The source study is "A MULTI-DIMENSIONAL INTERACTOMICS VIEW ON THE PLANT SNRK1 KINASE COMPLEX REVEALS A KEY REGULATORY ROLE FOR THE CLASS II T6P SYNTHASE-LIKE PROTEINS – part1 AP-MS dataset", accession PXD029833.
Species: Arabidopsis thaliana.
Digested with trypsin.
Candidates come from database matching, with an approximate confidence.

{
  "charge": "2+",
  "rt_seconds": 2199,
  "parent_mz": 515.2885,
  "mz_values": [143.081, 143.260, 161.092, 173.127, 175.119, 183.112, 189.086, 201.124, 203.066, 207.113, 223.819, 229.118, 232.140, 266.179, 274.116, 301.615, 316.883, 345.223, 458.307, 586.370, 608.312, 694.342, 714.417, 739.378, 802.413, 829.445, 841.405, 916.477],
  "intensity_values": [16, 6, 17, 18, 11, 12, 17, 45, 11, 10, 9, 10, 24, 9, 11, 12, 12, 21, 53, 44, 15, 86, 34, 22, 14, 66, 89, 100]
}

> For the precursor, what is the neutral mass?
1028.562 Da. Working: subtract the proton mass 1.00728 from the m/z, then multiply by 2.

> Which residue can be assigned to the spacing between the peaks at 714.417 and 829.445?
That is a gap of 115.028, so it matches aspartate (D) (residue mass 115.027).

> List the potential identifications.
{"LSDQQILGR": 0.99}

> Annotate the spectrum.
173.127 -> a2, 175.119 -> y1, 183.112 -> b2-H2O, 201.124 -> b2, 203.066 -> int(SD), 232.140 -> y2, 345.223 -> y3, 458.307 -> y4, 586.370 -> y5, 714.417 -> y6, 829.445 -> y7, 916.477 -> y8